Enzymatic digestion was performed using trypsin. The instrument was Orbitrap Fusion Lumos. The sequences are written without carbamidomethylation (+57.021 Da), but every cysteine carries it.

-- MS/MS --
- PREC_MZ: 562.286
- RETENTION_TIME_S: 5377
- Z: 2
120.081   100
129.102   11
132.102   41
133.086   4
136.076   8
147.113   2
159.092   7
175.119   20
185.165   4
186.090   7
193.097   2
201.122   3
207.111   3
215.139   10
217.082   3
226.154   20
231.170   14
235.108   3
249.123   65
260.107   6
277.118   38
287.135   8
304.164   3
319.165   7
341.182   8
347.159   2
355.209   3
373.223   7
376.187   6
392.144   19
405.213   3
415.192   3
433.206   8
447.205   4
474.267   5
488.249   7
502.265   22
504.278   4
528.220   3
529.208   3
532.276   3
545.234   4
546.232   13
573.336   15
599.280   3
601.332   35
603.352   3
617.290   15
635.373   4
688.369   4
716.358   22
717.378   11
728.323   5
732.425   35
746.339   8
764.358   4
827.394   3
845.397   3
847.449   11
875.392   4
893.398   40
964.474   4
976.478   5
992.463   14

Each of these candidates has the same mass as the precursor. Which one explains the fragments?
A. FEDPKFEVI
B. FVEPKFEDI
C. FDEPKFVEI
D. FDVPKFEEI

Which one? A, FEDPKFEVI. Series b and y, matched ions: 12 for A, 4 for B, 7 for C and 2 for D.

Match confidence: confident, 99%
Peak identities: 120.08 F immonium, 132.10 y1, 226.15 internal-PK, 231.17 y2, 249.12 a2, 277.12 b2, 341.18 internal-DPK, 373.22 internal-PKF, 376.19 internal-FEV, 392.14 b3, 405.21 internal-KFE, 447.21 b7++, 488.25 internal-DPKF, 502.27 internal-PKFE, 504.28 internal-KFEV, 599.28 b5-H2O, 601.33 internal-PKFEV, 617.29 b5, 635.37 y5, 732.43 y6, 746.34 b6-H2O, 764.36 b6, 847.45 y7, 875.39 b7-H2O, 893.40 b7, 964.47 a8, 992.46 b8